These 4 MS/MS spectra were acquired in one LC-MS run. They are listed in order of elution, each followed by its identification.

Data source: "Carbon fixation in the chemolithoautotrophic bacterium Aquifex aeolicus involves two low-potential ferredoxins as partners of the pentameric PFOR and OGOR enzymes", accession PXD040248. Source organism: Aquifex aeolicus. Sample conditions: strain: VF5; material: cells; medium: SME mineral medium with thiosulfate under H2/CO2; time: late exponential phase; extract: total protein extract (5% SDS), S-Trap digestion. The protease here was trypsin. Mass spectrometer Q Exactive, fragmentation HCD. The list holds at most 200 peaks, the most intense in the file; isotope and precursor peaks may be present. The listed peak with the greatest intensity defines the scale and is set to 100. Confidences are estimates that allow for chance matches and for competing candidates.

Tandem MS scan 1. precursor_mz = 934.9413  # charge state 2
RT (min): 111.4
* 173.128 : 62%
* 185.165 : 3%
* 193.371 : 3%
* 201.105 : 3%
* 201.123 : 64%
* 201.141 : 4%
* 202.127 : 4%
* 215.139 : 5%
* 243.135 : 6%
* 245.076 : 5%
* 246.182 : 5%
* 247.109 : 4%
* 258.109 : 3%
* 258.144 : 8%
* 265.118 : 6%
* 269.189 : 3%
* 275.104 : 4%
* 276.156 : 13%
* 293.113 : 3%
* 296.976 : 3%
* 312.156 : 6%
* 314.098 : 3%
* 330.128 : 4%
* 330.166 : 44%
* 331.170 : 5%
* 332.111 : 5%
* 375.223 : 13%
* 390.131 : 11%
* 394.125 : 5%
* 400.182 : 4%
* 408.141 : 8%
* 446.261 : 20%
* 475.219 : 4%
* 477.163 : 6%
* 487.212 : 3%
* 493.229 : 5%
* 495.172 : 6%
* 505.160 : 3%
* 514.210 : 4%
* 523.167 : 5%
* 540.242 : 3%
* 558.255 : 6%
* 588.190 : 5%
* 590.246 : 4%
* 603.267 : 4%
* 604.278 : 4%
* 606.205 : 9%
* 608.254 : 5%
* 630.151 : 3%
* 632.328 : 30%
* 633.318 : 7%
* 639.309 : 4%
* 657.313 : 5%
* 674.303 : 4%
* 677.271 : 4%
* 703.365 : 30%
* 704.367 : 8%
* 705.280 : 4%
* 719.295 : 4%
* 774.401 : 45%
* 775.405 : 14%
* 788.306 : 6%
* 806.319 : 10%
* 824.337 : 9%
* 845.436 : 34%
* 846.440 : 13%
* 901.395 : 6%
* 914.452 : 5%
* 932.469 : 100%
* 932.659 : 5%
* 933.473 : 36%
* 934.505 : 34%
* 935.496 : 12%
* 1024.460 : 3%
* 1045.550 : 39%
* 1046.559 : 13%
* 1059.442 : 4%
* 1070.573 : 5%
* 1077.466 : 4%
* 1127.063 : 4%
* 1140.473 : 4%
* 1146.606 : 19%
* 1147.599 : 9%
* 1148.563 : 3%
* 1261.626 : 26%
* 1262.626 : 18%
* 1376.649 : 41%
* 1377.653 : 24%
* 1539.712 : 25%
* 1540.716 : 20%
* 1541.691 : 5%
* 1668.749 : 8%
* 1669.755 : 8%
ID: SLEYDDTLSAAAGEAVEK
Estimated confidence: firm, 99%
Identified fragments: 276.156 -> y2; 375.223 -> y3; 446.261 -> y4; 632.328 -> y6; 703.365 -> y7; 774.401 -> y8; 845.436 -> y9; 932.469 -> y10; 1045.550 -> y11; 1146.606 -> y12; 1261.626 -> y13; 1376.649 -> y14; 1539.712 -> y15; 1668.749 -> y16; 201.123 -> b2; 330.166 -> b3; 493.229 -> b4; 608.254 -> b5; 824.337 -> b7; 1024.460 -> b9; 258.144 -> y2-H2O; 914.452 -> y10-H2O; 312.156 -> b3-H2O; 475.219 -> b4-H2O; 590.246 -> b5-H2O; 705.280 -> b6-H2O; 806.319 -> b7-H2O; 1077.466 -> b10-H2O; 173.128 -> a2; 215.139 -> internal TL; 243.135 -> internal LE; 258.109 -> internal AGE; 265.118 -> internal EY-CO; 275.104 -> internal EY-H2O; 293.113 -> internal EY; 314.098 -> internal DDT-H2O; 332.111 -> internal DDT; 390.131 -> internal EYD-H2O; 394.125 -> internal YDD; 408.141 -> internal EYD; 495.172 -> internal YDDT; 523.167 -> internal EYDD; 202.127 -> b2 13C; 331.170 -> b3 13C; 704.367 -> y7 13C; 775.405 -> y8 13C; 846.440 -> y9 13C; 933.473 -> y10 13C; 1046.559 -> y11 13C; 1262.626 -> y13 13C; 1377.653 -> y14 13C; 1540.716 -> y15 13C; 1669.755 -> y16 13C

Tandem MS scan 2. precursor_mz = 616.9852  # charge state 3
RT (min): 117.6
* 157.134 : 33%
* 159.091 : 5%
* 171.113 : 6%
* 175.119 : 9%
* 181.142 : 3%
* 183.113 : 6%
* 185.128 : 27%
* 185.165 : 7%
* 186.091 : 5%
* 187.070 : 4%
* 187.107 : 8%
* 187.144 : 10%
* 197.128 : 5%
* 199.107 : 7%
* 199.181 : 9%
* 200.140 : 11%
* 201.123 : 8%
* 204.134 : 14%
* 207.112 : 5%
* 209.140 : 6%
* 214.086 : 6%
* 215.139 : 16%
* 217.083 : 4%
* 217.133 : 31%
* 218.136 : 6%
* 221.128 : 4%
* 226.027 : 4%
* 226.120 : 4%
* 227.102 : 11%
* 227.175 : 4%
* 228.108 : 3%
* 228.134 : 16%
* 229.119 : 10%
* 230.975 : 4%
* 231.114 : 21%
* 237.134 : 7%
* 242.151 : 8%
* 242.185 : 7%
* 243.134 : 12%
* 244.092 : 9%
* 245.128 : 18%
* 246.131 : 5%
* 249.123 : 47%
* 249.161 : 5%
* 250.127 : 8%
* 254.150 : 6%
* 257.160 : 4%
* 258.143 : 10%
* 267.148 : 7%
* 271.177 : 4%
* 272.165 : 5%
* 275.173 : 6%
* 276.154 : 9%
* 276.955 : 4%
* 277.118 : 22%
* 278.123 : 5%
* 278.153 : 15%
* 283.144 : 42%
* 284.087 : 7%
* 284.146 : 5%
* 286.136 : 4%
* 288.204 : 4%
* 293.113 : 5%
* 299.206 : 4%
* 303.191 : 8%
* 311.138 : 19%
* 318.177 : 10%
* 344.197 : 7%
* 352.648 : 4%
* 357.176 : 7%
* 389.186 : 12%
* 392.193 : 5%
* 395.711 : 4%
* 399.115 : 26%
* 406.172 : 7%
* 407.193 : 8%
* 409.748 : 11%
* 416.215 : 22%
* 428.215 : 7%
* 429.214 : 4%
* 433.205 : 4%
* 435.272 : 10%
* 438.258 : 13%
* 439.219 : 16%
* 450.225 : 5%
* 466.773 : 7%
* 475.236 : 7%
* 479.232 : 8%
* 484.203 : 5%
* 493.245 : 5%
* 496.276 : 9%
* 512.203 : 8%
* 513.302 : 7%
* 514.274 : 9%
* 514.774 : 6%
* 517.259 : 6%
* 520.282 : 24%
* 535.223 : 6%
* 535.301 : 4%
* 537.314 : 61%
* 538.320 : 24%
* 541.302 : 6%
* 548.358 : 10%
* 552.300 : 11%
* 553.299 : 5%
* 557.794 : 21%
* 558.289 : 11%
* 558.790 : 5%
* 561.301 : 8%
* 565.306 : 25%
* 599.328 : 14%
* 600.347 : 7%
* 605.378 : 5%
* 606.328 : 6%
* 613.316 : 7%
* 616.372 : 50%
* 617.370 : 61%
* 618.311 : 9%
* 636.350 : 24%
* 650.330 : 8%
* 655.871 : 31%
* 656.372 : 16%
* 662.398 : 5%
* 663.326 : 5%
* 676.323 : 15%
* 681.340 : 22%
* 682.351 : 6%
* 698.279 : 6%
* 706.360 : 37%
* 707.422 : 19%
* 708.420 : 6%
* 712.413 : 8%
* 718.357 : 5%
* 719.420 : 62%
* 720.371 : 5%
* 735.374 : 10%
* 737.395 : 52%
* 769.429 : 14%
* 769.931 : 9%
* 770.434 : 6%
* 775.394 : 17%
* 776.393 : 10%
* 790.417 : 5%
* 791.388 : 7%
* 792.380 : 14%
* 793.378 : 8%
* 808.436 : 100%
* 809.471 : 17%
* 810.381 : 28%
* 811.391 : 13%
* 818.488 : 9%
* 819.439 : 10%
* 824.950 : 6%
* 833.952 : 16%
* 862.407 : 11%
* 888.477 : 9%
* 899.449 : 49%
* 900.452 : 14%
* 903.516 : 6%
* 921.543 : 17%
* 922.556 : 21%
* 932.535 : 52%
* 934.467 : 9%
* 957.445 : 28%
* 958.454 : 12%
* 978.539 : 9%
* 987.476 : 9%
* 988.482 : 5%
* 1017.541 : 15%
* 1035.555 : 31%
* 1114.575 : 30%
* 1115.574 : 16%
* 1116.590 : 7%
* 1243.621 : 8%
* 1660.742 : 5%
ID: PFFTIEPEIVDKDGNK
Estimated confidence: good, 90%
Identified fragments: 318.177 -> y3; 433.205 -> y4; 561.301 -> y5; 676.323 -> y6; 775.394 -> y7; 888.477 -> y8; 1114.575 -> y10; 557.794 -> y10^2; 1243.621 -> y11; 245.128 -> b2; 392.193 -> b3; 493.245 -> b4; 606.328 -> b5; 735.374 -> b6; 613.316 -> y11-H2O^2; 720.371 -> y13-H2O^2; 475.236 -> b4-H2O; 217.133 -> a2; 218.136 -> a2 13C; 246.131 -> b2 13C; 776.393 -> y7 13C; 1115.574 -> y10 13C

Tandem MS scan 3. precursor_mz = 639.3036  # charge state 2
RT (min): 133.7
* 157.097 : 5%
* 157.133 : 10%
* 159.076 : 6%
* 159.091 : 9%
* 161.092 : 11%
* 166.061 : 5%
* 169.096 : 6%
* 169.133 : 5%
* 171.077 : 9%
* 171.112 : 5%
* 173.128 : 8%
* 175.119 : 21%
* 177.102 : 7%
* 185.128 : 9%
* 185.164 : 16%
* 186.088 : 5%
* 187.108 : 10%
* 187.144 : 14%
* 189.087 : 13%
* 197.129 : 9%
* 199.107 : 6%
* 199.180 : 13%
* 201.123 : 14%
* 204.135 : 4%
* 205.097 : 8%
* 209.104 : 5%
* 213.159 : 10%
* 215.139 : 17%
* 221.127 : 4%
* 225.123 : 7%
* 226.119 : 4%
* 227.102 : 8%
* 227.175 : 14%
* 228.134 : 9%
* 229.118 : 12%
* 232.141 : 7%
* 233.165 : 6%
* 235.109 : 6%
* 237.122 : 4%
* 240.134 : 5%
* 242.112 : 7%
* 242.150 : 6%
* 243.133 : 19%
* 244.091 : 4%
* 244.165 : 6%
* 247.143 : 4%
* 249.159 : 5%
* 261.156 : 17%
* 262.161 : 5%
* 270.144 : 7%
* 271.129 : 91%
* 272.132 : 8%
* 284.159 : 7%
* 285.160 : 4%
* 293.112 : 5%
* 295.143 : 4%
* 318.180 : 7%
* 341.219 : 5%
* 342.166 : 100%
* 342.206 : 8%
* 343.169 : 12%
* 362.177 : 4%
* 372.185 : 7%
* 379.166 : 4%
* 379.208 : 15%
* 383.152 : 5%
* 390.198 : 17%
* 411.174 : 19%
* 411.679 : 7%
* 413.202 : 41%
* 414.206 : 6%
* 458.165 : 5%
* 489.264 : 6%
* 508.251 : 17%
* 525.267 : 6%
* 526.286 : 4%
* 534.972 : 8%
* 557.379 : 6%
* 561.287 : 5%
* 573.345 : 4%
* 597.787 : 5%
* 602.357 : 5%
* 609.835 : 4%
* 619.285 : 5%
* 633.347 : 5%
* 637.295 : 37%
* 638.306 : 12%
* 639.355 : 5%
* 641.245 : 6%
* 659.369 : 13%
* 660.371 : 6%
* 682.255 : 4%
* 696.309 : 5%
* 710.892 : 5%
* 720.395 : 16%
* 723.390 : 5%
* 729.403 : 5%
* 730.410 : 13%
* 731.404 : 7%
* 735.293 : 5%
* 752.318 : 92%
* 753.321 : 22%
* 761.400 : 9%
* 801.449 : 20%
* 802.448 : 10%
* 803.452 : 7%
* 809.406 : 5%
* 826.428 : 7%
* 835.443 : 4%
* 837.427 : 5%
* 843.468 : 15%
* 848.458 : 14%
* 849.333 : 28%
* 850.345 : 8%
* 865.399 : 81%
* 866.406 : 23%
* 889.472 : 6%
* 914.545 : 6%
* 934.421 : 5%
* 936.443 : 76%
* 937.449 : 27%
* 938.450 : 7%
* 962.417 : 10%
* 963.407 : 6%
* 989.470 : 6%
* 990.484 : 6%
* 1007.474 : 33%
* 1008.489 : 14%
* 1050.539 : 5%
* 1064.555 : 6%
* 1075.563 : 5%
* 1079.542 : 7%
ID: [Formyl]-EIAAIDEEFGR
Estimated confidence: good, 90%
Identified fragments: 175.119 -> y1; 232.141 -> y2; 379.208 -> y3; 508.251 -> y4; 637.295 -> y5; 752.318 -> y6; 865.399 -> y7; 936.443 -> y8; 1007.474 -> y9; 271.129 -> b2; 342.166 -> b3; 413.202 -> b4; 526.286 -> b5; 619.285 -> y5-H2O; 735.293 -> y6-NH3; 989.470 -> y9-H2O; 243.133 -> a2; 157.133 -> internal IA-CO; 177.102 -> internal FG-CO; 185.128 -> internal IA; 201.123 -> internal ID-CO; 205.097 -> internal FG; 229.118 -> internal ID; 272.132 -> b2 13C; 343.169 -> b3 13C; 414.206 -> b4 13C; 753.321 -> y6 13C; 866.406 -> y7 13C; 937.449 -> y8 13C; 938.450 -> y8 13C2

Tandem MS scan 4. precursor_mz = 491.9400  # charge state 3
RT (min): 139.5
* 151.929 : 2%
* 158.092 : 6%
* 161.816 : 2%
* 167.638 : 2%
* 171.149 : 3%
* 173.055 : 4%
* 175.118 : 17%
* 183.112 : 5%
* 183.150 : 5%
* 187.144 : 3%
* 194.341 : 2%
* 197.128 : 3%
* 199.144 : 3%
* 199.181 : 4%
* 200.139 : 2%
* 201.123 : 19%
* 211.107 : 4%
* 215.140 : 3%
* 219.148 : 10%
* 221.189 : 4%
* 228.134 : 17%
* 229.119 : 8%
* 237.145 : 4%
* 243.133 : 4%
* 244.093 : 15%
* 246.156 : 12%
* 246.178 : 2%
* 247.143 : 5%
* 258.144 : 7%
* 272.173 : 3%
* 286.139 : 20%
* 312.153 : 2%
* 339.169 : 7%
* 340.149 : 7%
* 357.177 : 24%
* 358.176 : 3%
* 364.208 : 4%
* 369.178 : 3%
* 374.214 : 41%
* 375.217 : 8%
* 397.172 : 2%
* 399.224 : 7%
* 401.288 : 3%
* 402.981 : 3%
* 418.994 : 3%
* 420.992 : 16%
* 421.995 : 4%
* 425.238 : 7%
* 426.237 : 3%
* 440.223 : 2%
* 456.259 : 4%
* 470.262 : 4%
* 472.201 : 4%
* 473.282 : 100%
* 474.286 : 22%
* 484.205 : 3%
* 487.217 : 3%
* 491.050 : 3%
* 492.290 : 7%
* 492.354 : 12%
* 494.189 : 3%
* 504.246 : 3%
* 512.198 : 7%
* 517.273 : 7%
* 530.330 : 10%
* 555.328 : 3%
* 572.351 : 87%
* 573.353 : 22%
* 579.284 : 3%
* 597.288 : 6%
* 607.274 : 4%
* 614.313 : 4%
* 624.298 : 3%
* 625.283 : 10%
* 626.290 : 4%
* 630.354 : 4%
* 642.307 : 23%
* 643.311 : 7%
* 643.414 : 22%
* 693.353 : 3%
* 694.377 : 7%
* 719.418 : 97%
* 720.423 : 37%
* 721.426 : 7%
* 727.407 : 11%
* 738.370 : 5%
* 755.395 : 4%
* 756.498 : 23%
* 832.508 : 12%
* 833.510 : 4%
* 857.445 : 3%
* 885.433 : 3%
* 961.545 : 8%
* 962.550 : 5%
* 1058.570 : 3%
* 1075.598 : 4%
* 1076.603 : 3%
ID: DGILNELFVVQAR
Estimated confidence: firm, 99%
Identified fragments: 175.118 -> y1; 246.156 -> y2; 374.214 -> y3; 473.282 -> y4; 237.145 -> y4^2; 572.351 -> y5; 719.418 -> y6; 832.508 -> y7; 961.545 -> y8; 1075.598 -> y9; 173.055 -> b2; 286.139 -> b3; 399.224 -> b4; 642.307 -> b6; 755.395 -> b7; 158.092 -> y1-NH3; 456.259 -> y4-NH3; 555.328 -> y5-NH3; 1058.570 -> y9-NH3; 624.298 -> b6-H2O; 625.283 -> b6-NH3; 738.370 -> b7-NH3; 885.433 -> b8-NH3; 258.144 -> a3; 614.313 -> a6; 171.149 -> internal VV-CO; 199.144 -> internal VV; 200.139 -> internal LN-CO; 215.140 -> internal EL-CO; 219.148 -> internal FV-CO; 228.134 -> internal LN; 243.133 -> internal EL; 244.093 -> internal NE; 247.143 -> internal FV; 339.169 -> internal LNE-H2O; 357.177 -> internal LNE; 470.262 -> internal ILNE; 504.246 -> internal NELF; 375.217 -> y3 13C; 474.286 -> y4 13C; 573.353 -> y5 13C; 626.290 -> b6-NH3 13C; 643.311 -> b6 13C; 720.423 -> y6 13C; 721.426 -> y6 13C2; 833.510 -> y7 13C; 962.550 -> y8 13C; 1076.603 -> y9 13C